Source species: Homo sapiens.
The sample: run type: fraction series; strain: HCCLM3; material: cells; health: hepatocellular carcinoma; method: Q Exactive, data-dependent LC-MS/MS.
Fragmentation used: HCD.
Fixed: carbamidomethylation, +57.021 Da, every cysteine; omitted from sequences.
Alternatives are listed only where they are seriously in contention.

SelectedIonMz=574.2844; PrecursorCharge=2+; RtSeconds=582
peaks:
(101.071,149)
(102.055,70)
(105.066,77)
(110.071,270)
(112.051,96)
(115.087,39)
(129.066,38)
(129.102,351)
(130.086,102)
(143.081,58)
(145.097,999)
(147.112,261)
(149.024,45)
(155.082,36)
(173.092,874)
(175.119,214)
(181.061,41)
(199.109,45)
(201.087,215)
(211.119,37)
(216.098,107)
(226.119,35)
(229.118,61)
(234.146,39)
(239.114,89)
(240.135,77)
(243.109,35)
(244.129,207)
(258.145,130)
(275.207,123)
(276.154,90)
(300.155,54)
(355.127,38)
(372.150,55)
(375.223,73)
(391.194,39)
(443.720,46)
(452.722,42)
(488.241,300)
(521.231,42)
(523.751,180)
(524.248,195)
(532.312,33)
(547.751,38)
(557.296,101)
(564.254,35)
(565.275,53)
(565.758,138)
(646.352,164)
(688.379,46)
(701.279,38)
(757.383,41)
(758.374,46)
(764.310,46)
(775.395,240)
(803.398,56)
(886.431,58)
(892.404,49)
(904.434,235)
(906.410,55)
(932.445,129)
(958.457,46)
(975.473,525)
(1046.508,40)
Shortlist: {"TAAEENQEKK": "99%"}
Calculated monoisotopic mass: 1146.5517 Da; Precursor mass error: +2.2 ppm; Protein match: WASH complex subunit 4 (WASHC4, Q2M389); Position in protein: 1139-1148; Precursor neutral mass: 1146.554 Da; Residues whose order the peaks leave open: Q7-E8
Ions assigned: [(145.097, "a2"), (173.092, "b2"), (975.473, "y8"), (129.102, "y1-H2O"), (488.241, "y8++"), (147.112, "y1"), (775.395, "y6"), (904.434, "y7"), (201.087, "AE internal"), (244.129, "b3"), (646.352, "y5"), (101.071, "Q immonium"), (258.145, "EK internal"), (275.207, "y2"), (130.086, "y1-NH3"), (240.135, "EK-H2O internal"), (102.055, "E immonium"), (886.431, "y7-H2O"), (143.081, "AA internal"), (372.150, "ENQ internal"), (565.275, "prec-H2O++"), (443.720, "y7-H2O++"), (758.374, "y6-NH3"), (452.722, "y7++"), (757.383, "y6-H2O"), (1046.508, "y9"), (115.087, "AA-CO internal"), (155.082, "b2-H2O"), (226.119, "b3-H2O"), (243.109, "NQ internal"), (532.312, "y4")]